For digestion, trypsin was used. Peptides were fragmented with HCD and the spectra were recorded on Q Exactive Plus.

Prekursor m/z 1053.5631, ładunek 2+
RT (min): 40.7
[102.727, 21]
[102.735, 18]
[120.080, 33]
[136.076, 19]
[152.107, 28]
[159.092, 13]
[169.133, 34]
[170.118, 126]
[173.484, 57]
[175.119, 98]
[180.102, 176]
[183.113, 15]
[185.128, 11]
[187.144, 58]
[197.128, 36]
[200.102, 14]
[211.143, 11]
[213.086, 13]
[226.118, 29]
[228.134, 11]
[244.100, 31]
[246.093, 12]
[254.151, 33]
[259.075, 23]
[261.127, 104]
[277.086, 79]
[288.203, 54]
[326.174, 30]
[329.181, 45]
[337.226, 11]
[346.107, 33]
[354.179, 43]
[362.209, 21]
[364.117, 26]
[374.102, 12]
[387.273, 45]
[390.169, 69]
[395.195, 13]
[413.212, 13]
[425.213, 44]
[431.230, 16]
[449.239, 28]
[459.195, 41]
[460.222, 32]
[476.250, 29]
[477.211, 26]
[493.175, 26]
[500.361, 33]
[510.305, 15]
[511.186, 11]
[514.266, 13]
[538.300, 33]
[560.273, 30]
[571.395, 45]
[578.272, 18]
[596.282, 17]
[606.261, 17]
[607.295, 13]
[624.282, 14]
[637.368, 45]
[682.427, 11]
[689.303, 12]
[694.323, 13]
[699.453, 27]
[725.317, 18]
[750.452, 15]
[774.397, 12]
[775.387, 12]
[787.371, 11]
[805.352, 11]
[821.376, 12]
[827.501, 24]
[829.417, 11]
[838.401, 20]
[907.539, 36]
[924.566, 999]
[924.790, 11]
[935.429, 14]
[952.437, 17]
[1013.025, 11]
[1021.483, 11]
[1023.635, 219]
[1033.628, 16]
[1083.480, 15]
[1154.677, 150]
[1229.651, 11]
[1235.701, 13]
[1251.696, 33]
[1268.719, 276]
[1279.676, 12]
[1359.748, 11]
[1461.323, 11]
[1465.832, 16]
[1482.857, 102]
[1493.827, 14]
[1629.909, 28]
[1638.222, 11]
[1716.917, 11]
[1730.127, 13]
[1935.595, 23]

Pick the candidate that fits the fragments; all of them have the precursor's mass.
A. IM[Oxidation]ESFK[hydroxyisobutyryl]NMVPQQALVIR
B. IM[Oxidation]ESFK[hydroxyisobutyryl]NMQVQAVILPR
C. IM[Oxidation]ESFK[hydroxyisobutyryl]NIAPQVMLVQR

A, that is, IM[Oxidation]ESFK[hydroxyisobutyryl]NMVPQQALVIR.

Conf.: strong, 90%
Fragment assignments:
- y1+, 175.119
- y2+, 288.203
- y3+, 387.273
- y4+, 500.361
- y5+, 571.395
- y6+, 699.453
- y7+, 827.501
- y8+, 924.566
- y9+, 1023.635
- y10+, 1154.677
- y11+, 1268.719
- y12+, 1482.857
- y13+, 1629.909
- b2+, 261.127
- b3+, 390.169
- b4+, 477.211
- b5+, 624.282
- b6+, 838.401
- b7+, 952.437
- b8+, 1083.480
- y6-NH3+, 682.427
- y8-NH3+, 907.539
- y11-NH3+, 1251.696
- y12-NH3+, 1465.832
- b2-CH4SO+, 197.128
- b3-CH4SO+, 326.174
- b4-H2O+, 459.195
- b5-CH4SO+, 560.273
- b5-H2O+, 606.261
- b6-NH3+, 821.376
- b7-NH3+, 935.429
- int(AL), 185.128
- int(QA), 200.102
- int(PQ), 226.118
- int(NM), 246.093
- int(M[Oxidation]E-H2O), 259.075
- int(M[Oxidation]E), 277.086
- int(K[hydroxyisobutyryl]N), 329.181
- int(M[Oxidation]ES-H2O), 346.107
- int(PQQ), 354.179
- int(FK[hydroxyisobutyryl]), 362.209
- int(M[Oxidation]ES), 364.117
- int(PQQA), 425.213
- int(SFK[hydroxyisobutyryl]-H2O), 431.230
- int(SFK[hydroxyisobutyryl]), 449.239
- int(K[hydroxyisobutyryl]NM), 460.222
- int(FK[hydroxyisobutyryl]N), 476.250
- int(M[Oxidation]ESF), 511.186
- int(PQQAL), 538.300
- int(FK[hydroxyisobutyryl]NM), 607.295
- int(PQQALV), 637.368
- immonium F, 120.080